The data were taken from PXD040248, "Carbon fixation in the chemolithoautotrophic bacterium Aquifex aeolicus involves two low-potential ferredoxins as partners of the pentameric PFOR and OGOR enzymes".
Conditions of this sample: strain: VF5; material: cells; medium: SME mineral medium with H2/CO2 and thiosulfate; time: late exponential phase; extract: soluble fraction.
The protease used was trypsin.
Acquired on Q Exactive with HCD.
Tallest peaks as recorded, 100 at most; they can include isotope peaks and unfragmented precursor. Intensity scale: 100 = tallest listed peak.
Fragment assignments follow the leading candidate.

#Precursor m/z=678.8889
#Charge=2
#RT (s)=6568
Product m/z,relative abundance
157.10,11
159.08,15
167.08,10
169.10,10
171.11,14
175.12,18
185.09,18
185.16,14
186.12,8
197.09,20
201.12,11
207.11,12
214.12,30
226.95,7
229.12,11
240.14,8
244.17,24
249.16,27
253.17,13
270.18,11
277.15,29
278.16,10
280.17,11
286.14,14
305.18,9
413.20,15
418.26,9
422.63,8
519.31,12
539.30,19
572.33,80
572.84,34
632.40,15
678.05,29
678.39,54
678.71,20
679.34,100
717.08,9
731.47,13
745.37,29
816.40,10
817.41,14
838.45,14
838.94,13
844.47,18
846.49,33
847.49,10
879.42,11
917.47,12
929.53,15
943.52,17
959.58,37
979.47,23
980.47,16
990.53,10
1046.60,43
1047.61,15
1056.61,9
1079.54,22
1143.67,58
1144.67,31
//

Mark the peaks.
305.18: y3, 418.26: y4, 519.31: y5, 632.40: y6, 731.47: y7, 846.49: y8, 959.58: y9, 1046.60: y10, 1143.67: y11, 572.33: y11²⁺, 214.12: b2, 201.12: y2-NH3, 197.09: b2-NH3, 186.12: a2, 157.10: int(PS-CO), 159.08: int(SA), 167.08: int(PS-H2O), 185.09: int(PS), 229.12: int(LD), 413.20: int(PSLD), 572.84: y11²⁺ iso1, 847.49: y8 iso1, 1047.61: y10 iso1, 1144.67: y11 iso1

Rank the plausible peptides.
VNPSLDVITLSAK
Posterior probability: 0.99

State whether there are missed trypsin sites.
Count: 0.

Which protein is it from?
Hydrogenase expression/formation protein B (hypB, O66901), residues 217 to 229.

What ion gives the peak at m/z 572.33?
The m/z 572.33 peak is y11²⁺, meaning the last 11 residues (PSLDVITLSAK), charge 2+.